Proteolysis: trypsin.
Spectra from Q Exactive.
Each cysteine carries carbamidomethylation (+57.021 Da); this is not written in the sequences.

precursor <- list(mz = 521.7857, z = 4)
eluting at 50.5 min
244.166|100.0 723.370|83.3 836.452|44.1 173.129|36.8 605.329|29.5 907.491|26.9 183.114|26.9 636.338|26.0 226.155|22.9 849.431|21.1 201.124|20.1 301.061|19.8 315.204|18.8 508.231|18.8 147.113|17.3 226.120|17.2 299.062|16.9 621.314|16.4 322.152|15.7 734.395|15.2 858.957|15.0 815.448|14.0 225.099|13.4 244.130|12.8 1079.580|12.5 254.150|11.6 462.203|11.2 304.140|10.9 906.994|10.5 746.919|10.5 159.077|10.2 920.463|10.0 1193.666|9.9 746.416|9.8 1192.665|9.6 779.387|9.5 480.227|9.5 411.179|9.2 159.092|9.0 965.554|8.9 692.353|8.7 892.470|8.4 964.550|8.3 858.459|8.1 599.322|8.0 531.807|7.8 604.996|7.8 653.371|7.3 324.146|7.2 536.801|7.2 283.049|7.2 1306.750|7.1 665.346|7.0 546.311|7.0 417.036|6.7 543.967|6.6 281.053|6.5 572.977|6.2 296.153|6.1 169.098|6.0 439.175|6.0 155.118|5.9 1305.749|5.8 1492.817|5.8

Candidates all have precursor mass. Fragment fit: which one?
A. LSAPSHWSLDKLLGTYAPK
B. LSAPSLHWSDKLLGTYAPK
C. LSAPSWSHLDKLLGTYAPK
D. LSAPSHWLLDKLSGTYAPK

Candidate D.

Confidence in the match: 0.99
Peak identities: y1 = 147.113 | int(SA) = 159.077 | imm W = 159.092 | int(AP) = 169.098 | a2 = 173.129 | b2-H2O = 183.114 | b2 = 201.124 | int(SH) = 225.099 | y2-H2O = 226.155 | int(DK) = 244.130 | y2 = 244.166 | b3-H2O = 254.150 | int(HW-CO) = 296.153 | int(PSH-H2O) = 304.140 | y3 = 315.204 | int(PSH) = 322.152 | int(HW) = 324.146 | int(SHW) = 411.179 | int(PSHW) = 508.231 | y16 3+ = 604.996 | int(PSHWL) = 621.314 | y6 = 636.338 | y12 2+ = 653.371 | y7 = 723.370 | y13 2+ = 746.416 | y13 2+ isotope = 746.919 | b7 = 779.387 | y8 = 836.452 | y15 2+ = 858.459 | y15 2+ isotope = 858.957 | b8 = 892.470 | y16 2+ = 906.994 | y9 = 964.550 | y9 isotope = 965.554 | y10 = 1079.580 | y11 = 1192.665 | y11 isotope = 1193.666 | y12 = 1305.749 | y12 isotope = 1306.750